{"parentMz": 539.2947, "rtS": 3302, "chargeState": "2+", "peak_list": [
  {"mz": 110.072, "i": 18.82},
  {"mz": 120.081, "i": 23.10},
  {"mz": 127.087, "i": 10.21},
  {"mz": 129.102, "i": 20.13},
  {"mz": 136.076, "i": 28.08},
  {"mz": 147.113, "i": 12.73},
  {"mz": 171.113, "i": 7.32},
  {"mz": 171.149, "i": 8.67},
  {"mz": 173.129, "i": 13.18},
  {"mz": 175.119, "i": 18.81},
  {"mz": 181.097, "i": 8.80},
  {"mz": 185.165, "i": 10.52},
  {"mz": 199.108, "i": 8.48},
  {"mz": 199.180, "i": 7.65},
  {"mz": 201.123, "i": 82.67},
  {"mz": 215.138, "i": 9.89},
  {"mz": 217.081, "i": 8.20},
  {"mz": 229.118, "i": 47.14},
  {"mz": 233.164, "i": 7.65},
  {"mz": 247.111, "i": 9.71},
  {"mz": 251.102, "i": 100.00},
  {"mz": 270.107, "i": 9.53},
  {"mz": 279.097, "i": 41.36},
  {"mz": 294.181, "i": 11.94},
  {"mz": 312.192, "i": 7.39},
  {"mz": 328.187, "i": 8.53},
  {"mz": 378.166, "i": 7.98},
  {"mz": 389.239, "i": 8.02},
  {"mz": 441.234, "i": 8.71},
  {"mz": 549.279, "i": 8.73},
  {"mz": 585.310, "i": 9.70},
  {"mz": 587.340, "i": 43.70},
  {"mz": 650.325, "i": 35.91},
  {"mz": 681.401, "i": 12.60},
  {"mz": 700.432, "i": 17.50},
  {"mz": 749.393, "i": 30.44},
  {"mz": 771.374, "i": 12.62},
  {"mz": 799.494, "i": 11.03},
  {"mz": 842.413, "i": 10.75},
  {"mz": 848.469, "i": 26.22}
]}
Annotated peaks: {"147.11": "y1", "389.24": "y3", "587.34": "y5", "799.49": "y7", "279.10": "b2", "378.17": "b3", "129.10": "y1-H2O", "251.10": "a2", "294.18": "internal LPT-H2O", "312.19": "internal LPT", "441.23": "internal PTIE", "136.08": "Imm-Y"}
Best match: DYVLPTIEK, probability 98%
PTMs: none
Calculated mass: 1076.5754 Da
Error: -0.5 ppm
Bond coverage: 5 of 8
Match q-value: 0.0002
Termini: one end was not made by the enzyme

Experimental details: The sample was prepared from Drosophila melanogaster. For digestion, trypsin was used. Fragmentation was carried out by HCD, with Q Exactive as the instrument.